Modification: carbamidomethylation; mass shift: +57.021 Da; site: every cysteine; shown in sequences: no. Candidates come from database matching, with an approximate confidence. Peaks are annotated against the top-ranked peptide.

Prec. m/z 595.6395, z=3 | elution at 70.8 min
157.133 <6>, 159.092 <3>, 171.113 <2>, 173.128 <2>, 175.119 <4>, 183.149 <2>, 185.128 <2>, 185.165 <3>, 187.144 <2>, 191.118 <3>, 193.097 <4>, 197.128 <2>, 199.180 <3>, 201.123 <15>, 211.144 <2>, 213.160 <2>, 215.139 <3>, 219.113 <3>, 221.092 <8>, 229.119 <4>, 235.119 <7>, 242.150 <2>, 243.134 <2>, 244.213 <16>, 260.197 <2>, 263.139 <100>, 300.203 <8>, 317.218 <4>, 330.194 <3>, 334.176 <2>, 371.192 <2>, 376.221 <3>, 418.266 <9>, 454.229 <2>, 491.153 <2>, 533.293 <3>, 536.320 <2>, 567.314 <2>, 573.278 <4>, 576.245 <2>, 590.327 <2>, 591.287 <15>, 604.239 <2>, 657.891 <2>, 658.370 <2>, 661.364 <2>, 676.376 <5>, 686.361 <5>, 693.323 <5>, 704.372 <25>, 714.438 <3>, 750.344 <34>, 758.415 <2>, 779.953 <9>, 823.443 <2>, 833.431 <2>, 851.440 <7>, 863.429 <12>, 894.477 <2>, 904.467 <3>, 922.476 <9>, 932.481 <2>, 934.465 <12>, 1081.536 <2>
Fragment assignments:
- y2, 260.20
- y3, 317.22
- y4, 418.27
- y5, 533.29
- y6, 693.32
- y7, 750.34
- y8, 863.43
- y9, 934.47
- y10, 1081.54
- b2, 235.12
- b5, 591.29
- b6, 704.37
- b7, 851.44
- b8, 922.48
- y4-NH3²⁺, 201.12
- b3-H2O, 330.19
- b5-H2O, 573.28
- b6-H2O, 686.36
- b7-H2O, 833.43
- b8-H2O, 904.47
- a6, 676.38
- a7, 823.44
- a8, 894.48
- internal AI-CO, 157.13
- internal IG, 171.11
- internal PL-CO, 183.15
- internal AI, 185.13
- internal FA-CO, 191.12
- internal PL, 211.14
- internal LE-CO, 215.14
- internal FA, 219.11
- internal AIG, 242.15
- internal LE, 243.13
- internal PLEN, 454.23
- internal PLENL, 567.31
Sequence: HPLENLFAIGCDTGLK [confident, 99%]
Modified residues: only the fixed ones | Chemical formula: C79H125N21O24S | Theoretical neutral mass: 1783.8927 Da | Intensity explained: 52% | Bond coverage: 11 of 15 | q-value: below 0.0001 | From protein: Beta'-coat protein (EHI_118050, C4LYY9) | Position in protein: 301-316 | Observed mass: 1783.897 Da | Residues whose order the peaks leave open: H1-P2, L3-N5, L15-K16

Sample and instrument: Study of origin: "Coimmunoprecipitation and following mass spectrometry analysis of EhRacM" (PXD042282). The sample under study is from Entamoeba histolytica HM-1:IMSS. Recorded for this sample: strain: HM-1:IMSS; material: trophozoites; genotype: empty vector (pEhEx-HA mock); treatment: DSP crosslinking; medium: BIS medium; extract: anti-HA co-immunoprecipitation eluate. Enzyme: trypsin. These spectra were measured on Orbitrap Fusion Lumos.